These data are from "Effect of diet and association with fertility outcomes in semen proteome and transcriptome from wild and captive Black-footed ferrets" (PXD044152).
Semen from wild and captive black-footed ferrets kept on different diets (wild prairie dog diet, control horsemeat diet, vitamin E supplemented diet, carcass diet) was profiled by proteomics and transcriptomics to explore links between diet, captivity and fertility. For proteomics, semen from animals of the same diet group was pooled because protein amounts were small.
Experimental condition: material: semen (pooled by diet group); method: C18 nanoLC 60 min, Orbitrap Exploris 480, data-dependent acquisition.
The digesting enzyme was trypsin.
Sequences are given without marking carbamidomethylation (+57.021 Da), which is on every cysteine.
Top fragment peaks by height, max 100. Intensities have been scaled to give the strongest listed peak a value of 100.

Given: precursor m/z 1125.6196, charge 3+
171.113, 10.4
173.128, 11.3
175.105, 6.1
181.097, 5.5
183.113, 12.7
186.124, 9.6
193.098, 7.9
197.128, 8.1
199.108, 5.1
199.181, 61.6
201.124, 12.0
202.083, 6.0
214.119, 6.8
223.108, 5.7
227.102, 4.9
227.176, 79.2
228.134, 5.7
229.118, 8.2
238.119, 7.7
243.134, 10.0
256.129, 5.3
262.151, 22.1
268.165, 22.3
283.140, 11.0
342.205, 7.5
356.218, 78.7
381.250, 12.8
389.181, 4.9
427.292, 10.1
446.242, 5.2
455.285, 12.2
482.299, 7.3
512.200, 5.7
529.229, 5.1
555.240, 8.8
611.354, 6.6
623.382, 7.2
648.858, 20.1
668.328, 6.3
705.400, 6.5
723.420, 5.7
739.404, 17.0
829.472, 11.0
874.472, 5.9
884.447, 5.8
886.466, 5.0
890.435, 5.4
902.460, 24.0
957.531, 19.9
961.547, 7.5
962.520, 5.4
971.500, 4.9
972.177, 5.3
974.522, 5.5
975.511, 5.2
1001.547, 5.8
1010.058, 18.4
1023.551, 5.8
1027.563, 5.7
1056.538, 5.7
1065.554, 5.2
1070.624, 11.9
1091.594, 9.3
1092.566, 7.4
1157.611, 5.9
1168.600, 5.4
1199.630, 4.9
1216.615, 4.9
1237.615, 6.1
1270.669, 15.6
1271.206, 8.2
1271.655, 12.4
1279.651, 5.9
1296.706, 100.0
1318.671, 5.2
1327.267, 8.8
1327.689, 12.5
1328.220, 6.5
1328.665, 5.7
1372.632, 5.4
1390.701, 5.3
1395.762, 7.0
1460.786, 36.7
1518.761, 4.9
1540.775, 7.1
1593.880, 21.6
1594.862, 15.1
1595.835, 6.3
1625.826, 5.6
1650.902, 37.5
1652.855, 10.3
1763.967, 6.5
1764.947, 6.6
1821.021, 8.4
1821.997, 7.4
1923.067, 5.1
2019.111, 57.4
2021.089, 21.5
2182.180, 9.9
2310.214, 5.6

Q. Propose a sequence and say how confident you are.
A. LLEVPAVLTEQYPTGLGPTVPELGAGGLRPMAK
Estimated confidence: 0.99
Other possibilities: none

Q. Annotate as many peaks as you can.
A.
* 1296.706 = y13+
* 227.176 = b2+
* 356.218 = b3+
* 199.181 = a2+
* 2019.111 = y21+
* 1650.902 = y17+
* 1460.786 = y29++
* 268.165 = int VPA
* 1593.880 = y16+
* 648.858 = y13++
* 957.531 = y10+
* 1010.058 = y21++
* 1270.669 = y25++
* 1594.862 = b15-NH3+
* 381.250 = int PAVL
* 455.285 = b4+
* 201.124 = y2-NH3+
* 1070.624 = y11+
* 829.472 = y8+
* 171.113 = int AV
* 427.292 = a4+
* 243.134 = int LE
* 2182.180 = y22+
* 1091.594 = y22++
* 1821.021 = y19+
* 229.118 = int EV
* 197.128 = int VP
* 238.119 = int PTG-H2O
* 342.205 = int LEV
* 961.547 = y20++
* 482.299 = int PAVLT
* 623.382 = b6+
* 1395.762 = y14+
* 1764.947 = b17-NH3+
* 1763.967 = y18+
* 1001.547 = y21-NH3++
* 228.134 = int GLG
* 2310.214 = y23+
* 181.097 = int PT-H2O
* 256.129 = int PTG
* 1318.671 = y26-NH3++
* 446.242 = y4+
* 199.108 = int PT
* 389.181 = int QYP
* 227.102 = int PE

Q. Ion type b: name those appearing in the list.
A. b2, b3, b4 and b6.

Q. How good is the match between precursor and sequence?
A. Since the calculated m/z is 1125.6179, the error works out to +1.5 ppm.

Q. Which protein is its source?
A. Isochorismatase domain containing 2 (ISOC2, M3Y7L2, Mustela putorius), residues 65 to 97 (shared; other genes: 1).